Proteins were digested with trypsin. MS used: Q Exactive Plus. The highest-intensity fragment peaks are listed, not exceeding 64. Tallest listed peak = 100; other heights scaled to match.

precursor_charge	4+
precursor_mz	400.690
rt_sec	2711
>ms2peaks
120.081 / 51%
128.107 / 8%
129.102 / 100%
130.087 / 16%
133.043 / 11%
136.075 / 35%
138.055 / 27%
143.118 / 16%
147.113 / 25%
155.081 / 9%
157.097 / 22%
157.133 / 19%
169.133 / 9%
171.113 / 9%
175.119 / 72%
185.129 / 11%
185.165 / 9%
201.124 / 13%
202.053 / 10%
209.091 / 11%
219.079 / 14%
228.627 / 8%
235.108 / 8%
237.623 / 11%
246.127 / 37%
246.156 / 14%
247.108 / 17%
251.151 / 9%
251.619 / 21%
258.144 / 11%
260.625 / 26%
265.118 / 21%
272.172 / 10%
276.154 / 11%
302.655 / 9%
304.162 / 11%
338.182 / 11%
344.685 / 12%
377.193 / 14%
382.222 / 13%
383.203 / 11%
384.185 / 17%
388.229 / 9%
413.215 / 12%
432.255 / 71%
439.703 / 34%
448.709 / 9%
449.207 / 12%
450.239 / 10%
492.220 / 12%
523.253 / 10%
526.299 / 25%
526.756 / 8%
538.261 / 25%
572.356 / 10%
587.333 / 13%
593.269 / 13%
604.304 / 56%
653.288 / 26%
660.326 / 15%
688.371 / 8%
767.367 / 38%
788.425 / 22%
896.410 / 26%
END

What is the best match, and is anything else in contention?
1. AM(ox)DTLGVEYGDKER: 0.99

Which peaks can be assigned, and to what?
y(1) +R	175.119
y(2) +E	304.162
y(3) +K	432.255
y(5) +GD	604.304
y(5)²⁺	302.655
y(6) +Y	767.367
y(6)²⁺	384.185
y(7) +E	896.410
y(7)²⁺	448.709
y(9)²⁺ +GV	526.756
b(2) +AM(ox)	219.079
y(7)-H2O²⁺	439.703
b(2)-CH4SO	155.081
Y immonium	136.075

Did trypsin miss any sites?
Uncut after K12; total 1.

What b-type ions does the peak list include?
b2.

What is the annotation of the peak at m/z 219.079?
That peak, m/z 219.079, is b(2): the first 2 residues (AM), charge 1+.